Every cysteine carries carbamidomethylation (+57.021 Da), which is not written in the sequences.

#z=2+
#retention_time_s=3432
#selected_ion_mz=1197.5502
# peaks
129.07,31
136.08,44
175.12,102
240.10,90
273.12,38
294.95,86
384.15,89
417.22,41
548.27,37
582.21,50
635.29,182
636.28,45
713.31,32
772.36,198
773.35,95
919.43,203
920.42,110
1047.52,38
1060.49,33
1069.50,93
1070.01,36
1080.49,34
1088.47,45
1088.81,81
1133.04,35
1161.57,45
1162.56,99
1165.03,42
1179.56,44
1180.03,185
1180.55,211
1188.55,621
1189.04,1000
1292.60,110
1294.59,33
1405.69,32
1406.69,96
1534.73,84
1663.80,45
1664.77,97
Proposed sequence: Q(+0.98)QSGSELEELMNKFHSMNQR (0.75) or QQ(+0.98)SGSELEELMNKFHSMNQR (0.20)
The fragments leave the site open.
From protein: Epidermal growth factor receptor kinase substrate 8-like protein 2 (EPS8L2, Q9H6S3); Species: Homo sapiens; Neutral mass: 2393.086 Da
Interpreted peaks under the best match: y1 (175.12), b2-18 (240.10), internal QSG (273.12), b4-18 (384.15), y3 (417.22), y4 (548.27), y5 (635.29), b7-18 (713.31), y6 (772.36), y7 (919.43), y8 (1047.52), y18-17^2 (1060.49), y19^2 (1133.04), y9 (1161.57), parent-18^2 (1188.55), parent-17^2 (1189.04), y10 (1292.60), y11 (1405.69), y12 (1534.73)

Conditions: Sample species: Homo sapiens. Protein cleavage by trypsin. Note that fragmentation was by HCD.